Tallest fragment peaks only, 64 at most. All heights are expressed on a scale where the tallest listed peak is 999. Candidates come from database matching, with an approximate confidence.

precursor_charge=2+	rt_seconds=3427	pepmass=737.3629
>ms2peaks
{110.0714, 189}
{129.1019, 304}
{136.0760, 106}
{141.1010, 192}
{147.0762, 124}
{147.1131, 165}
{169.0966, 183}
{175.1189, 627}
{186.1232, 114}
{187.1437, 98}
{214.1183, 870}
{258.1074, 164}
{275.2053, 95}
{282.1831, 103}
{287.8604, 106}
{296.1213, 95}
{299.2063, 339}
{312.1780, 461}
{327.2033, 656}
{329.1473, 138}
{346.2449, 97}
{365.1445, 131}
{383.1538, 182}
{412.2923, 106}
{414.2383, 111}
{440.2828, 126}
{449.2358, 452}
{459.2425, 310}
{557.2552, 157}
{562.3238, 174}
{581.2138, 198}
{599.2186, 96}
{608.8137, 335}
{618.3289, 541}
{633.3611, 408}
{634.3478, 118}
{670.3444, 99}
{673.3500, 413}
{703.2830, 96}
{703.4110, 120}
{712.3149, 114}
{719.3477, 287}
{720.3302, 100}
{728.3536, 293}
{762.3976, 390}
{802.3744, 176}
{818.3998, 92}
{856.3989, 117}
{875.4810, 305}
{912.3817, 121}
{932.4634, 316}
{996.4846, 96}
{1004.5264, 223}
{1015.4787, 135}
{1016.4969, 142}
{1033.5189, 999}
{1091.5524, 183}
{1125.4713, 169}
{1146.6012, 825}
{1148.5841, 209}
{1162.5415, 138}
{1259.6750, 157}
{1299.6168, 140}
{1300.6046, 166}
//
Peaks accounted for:
ion	m/z
y1	175.1189
y2	312.1780
y3	449.2358
y4	562.3238
y5	633.3611
y6	762.3976
y7	875.4810
y8	1004.5264
y9	1091.5524
b3	296.1213
b4	383.1538
b7	712.3149
b9	912.3817
b11	1162.5415
b12	1299.6168
b4-H2O	365.1445
b6-H2O	581.2138
parent-H2O^2+	728.3536
ALHH internal	459.2425
imm. H	110.0714
Matches:
1. (-17.03)-QPSSSELEALHHR (highly likely)
Mods: cyclisation to pyroglutamate on the N-terminus
Elemental formula: C62H96N20O22
Precursor error: +7.1 ppm
Share of listed intensity explained: 34%
Precursor neutral mass: 1472.711 Da
Likely also present: GGVILTNDEDLAKK (2+, m/z 736.90): y1 147.1131, b3 214.1183, y2 275.2053, b4 327.2033, y3 346.2449, b5 440.2828, y8 932.4634, y9 1033.5189, y10 1146.6012, y11 1259.6750

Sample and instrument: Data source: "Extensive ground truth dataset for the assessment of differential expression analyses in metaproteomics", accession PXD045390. Proteolytic enzyme: trypsin. Fragmentation was carried out by HCD, with Orbitrap Exploris 480 as the instrument.